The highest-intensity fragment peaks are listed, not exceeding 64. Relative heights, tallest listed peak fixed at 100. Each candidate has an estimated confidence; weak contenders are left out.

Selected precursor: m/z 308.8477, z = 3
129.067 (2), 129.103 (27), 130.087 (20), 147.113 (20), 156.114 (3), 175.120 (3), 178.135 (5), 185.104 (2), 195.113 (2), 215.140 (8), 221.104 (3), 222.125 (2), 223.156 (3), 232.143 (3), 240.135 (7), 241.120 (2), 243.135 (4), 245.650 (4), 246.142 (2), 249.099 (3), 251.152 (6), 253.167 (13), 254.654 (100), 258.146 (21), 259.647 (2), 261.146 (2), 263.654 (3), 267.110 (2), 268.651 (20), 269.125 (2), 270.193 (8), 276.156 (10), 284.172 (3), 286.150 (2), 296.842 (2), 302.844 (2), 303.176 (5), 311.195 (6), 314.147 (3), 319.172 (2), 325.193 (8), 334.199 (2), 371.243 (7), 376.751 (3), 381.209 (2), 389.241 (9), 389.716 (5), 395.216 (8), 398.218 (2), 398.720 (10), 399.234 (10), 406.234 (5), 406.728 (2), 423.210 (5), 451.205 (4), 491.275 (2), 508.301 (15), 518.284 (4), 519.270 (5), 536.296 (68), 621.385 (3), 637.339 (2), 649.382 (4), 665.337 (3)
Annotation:
147.11 → y1 +K
276.16 → y2 +E
389.24 → y3 +L
263.65 → y4²⁺ +H
270.19 → b2 +IR
399.23 → b3 +E
536.30 → b4 +H
268.65 → b4²⁺
649.38 → b5 +L
325.19 → b5²⁺
389.72 → b6²⁺ +E
129.10 → y1-H2O
130.09 → y1-NH3
258.15 → y2-H2O
319.17 → y5-H2O²⁺
253.17 → b2-NH3
518.28 → b4-H2O
519.27 → b4-NH3
259.65 → b4-H2O²⁺
371.24 → a3
508.30 → a4
621.39 → a5
302.84 → prec-H2O³⁺
303.18 → prec-NH3³⁺
215.14 → internal LE-CO
223.16 → internal HL-CO
243.14 → internal LE
249.10 → internal EH-H2O
251.15 → internal HL
267.11 → internal EH
286.15 → internal RE
423.21 → internal REH
Best match: IREHLEK
Chance of being right: 98%
Molecular formula: C40H69N13O12; Calculated monoisotopic mass: 923.5189 Da; Bonds covered: 5 of 6

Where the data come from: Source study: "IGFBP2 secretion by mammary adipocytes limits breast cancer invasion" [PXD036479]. Material from Homo sapiens was analysed. Experimental condition: material: conditioned medium; extract: GFP-trap immunoprecipitation after DTBP cross-linking. Digestion of the proteins employed trypsin. Mass spectrometer Q Exactive HF, fragmentation HCD.